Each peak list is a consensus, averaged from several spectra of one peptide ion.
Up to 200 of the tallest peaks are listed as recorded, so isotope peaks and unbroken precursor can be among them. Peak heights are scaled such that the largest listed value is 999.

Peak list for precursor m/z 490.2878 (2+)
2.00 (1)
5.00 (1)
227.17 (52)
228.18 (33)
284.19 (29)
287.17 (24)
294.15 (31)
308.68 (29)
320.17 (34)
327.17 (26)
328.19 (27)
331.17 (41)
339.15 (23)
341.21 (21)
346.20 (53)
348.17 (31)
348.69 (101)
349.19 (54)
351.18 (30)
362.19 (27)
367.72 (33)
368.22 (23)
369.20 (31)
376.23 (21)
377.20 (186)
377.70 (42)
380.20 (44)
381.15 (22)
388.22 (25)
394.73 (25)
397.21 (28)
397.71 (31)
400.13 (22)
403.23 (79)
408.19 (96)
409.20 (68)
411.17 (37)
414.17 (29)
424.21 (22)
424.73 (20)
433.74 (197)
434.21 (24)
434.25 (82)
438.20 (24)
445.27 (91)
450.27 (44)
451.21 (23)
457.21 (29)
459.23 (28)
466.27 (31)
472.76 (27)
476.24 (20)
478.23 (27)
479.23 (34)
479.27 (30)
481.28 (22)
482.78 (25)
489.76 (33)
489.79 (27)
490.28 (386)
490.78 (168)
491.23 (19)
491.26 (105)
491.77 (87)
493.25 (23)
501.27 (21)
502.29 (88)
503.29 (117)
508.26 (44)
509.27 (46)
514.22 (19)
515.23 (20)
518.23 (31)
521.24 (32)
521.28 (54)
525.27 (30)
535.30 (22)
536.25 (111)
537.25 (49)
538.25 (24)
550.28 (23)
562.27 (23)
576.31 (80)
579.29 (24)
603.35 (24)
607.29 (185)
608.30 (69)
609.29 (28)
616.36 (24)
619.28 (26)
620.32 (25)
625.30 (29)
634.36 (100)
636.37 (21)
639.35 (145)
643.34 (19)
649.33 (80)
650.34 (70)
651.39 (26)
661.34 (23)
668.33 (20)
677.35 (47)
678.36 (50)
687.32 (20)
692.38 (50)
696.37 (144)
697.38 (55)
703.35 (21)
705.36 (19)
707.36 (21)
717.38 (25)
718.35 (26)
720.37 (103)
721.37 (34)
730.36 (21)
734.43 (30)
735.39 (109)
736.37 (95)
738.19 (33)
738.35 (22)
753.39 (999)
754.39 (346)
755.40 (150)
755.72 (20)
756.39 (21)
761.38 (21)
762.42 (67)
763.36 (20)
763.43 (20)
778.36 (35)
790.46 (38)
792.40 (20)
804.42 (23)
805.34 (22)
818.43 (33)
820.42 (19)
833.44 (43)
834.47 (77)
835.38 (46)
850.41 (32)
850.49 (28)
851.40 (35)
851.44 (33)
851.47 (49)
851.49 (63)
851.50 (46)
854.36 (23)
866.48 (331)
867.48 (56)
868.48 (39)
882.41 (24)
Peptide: LLGGHGVQAK
Chance of being right: 0.99
PTMs: none
Formula: C43H74N14O12
Theoretical neutral mass: 978.5611 Da
Order not shown by the fragments: none
Peak annotations: 227.17 = b2; 284.19 = b3; 294.15 = internal-HGV; 308.68 = b7-H2O²⁺; 320.17 = y6²⁺; 328.19 = y3-H2O; 341.21 = b4; 346.20 = y3; 348.69 = y7²⁺; 349.19 = y7²⁺ iso1; 377.20 = y8²⁺; 377.70 = y8²⁺ iso1; 433.74 = y9²⁺; 434.25 = y9²⁺ iso1; 445.27 = y4; 481.28 = parent-H2O²⁺; 490.28 = parent²⁺; 490.78 = parent²⁺ iso1; 502.29 = y5; 535.30 = b6; 616.36 = b7-H2O; 634.36 = b7; 639.35 = y6; 696.37 = y7; 697.38 = y7 iso1; 736.37 = y8-NH3; 753.39 = y8; 754.39 = y8 iso1; 755.40 = y8 iso2; 762.42 = b8; 763.43 = b8 iso1; 833.44 = b9; 866.48 = y9; 867.48 = y9 iso1; 868.48 = y9 iso2

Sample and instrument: Derived from Zea mays. The fragments were produced by CID.